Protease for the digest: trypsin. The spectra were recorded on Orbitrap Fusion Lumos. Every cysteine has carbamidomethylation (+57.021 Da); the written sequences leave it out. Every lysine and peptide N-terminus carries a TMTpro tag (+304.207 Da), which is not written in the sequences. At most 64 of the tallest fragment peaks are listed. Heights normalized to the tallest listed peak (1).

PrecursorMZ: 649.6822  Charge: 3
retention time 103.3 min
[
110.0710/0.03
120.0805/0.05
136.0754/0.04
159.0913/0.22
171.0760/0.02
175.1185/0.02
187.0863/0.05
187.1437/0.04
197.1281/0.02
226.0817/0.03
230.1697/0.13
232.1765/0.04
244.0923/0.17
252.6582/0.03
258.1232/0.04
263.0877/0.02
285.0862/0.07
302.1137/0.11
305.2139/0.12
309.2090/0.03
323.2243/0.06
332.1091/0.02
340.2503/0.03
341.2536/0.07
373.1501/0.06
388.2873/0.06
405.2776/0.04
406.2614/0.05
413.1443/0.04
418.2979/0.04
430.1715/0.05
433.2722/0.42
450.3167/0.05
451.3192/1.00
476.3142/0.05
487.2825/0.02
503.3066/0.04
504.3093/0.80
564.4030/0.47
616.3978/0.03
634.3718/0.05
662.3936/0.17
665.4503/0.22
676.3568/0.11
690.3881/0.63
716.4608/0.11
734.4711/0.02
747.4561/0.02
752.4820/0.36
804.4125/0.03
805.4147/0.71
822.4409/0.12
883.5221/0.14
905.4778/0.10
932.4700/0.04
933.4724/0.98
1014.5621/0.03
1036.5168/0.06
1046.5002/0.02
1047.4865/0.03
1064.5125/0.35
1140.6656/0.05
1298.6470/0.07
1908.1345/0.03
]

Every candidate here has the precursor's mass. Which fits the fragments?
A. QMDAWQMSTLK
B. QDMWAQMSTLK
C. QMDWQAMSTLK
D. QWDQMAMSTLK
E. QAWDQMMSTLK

E, i.e. QAWDQMMSTLK.

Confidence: confident
Peak annotations: [(451.3192, "y1"), (564.4030, "y2"), (665.4503, "y3"), (752.4820, "y4"), (883.5221, "y5"), (1014.5621, "y6"), (433.2722, "b1"), (504.3093, "b2"), (690.3881, "b3"), (805.4147, "b4"), (933.4724, "b5"), (1064.5125, "b6"), (734.4711, "y4-H2O"), (487.2825, "b2-NH3"), (1046.5002, "b6-H2O"), (1047.4865, "b6-NH3"), (405.2776, "a1"), (476.3142, "a2"), (662.3936, "a3"), (905.4778, "a5"), (1036.5168, "a6"), (244.0923, "internal DQ"), (258.1232, "internal AW"), (263.0877, "internal MM"), (302.1137, "internal WD"), (373.1501, "internal AWD"), (430.1715, "internal WDQ"), (159.0913, "immonium W"), (305.2139, "intact tag")]